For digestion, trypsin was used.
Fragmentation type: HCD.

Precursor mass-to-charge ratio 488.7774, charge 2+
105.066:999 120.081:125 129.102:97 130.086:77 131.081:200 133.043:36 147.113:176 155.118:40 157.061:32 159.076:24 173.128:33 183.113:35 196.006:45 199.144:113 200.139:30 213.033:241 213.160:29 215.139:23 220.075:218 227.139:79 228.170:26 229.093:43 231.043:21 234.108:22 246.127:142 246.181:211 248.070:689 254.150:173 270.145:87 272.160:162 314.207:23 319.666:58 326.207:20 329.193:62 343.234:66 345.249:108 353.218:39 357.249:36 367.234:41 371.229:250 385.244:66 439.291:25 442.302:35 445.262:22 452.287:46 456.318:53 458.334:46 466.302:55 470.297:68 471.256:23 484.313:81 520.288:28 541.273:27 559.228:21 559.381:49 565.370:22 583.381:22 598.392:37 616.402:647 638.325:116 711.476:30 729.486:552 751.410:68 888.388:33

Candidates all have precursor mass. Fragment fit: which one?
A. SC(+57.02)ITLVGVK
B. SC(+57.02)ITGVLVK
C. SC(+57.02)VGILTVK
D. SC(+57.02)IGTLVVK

It is D, SC(+57.02)IGTLVVK. b and y ions matched in the spectrum: 6 for A, 7 for B, 5 for C and 9 for D.

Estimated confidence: 99%
Marked peaks:
- y1-H2O, 129.10
- y1-NH3, 130.09
- GT-CO internal, 131.08
- immonium C(cam), 133.04
- y1, 147.11
- GT internal, 159.08
- VV internal, 199.14
- LV internal, 213.16
- TL internal, 215.14
- a2, 220.08
- y2-H2O, 228.17
- y2, 246.18
- b2, 248.07
- IGT-H2O internal, 254.15
- IGT internal, 272.16
- TLV internal, 314.21
- y3, 345.25
- GTLV internal, 371.23
- IGTL internal, 385.24
- y8++, 445.26
- y4, 458.33
- y5, 559.38
- y6-H2O, 598.39
- y6, 616.40
- y7-H2O, 711.48
- y7, 729.49